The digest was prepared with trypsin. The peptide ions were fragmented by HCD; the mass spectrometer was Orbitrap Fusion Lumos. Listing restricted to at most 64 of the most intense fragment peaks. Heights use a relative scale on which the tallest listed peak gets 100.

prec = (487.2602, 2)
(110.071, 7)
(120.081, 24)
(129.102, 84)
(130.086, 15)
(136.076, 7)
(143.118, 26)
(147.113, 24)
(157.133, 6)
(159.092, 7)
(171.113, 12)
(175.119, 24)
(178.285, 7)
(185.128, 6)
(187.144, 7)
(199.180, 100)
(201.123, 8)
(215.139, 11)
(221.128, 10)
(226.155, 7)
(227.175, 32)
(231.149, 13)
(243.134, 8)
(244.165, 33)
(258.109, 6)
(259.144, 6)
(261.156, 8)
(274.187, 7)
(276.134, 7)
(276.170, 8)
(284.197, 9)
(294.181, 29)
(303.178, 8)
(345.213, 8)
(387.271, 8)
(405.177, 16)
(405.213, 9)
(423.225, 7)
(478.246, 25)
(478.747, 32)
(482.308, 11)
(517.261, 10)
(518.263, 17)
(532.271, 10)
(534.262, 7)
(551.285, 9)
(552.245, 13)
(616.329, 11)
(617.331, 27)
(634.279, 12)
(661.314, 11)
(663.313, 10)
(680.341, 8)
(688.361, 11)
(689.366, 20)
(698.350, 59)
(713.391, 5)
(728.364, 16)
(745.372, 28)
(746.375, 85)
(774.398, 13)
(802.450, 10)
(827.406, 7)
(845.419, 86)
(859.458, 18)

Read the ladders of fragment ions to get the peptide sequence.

The precursor ion at m/z 487.2602 carries charge 2+, so its neutral mass is 972.506 Da.

The y series goes from the C-terminus, and its starting value is water plus a proton (19.018):
y1 147.113: +128.095 = K
y2 294.181: +147.068 = F
y3 423.225: +129.044 = E
y4 551.285: +128.060 = Q
y5 698.350: +147.065 = F
y6 845.419: +147.069 = F
From the last y ion to the intact peptide (MH+): 128.09 = K

b series, N-terminal end first, starting from the mass of a proton (1.007):
b2 276.170: +275.163 = possibly F + K
b(n) 680.341: +404.171 = an unresolved gap
b(n) 827.406: +147.065 = F
Difference between MH+ less water and the last b ion: 128.10 = K

Sequence matched: KFFQEFK (theoretical mass 972.507 Da).

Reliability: 99%
Ions assigned: 845.419 y6, 129.102 y1-H2O, 698.350 y5, 478.747 precursor-NH3^2, 294.181 y2, 147.113 y1, 120.081 imm. F, 405.177 int(FQE), 130.086 y1-NH3, 552.245 int(FFQE), 663.313 b5-NH3, 551.285 y4, 405.213 y3-H2O, 680.341 b5, 276.170 b2, 423.225 y3, 827.406 b6, 259.144 b2-NH3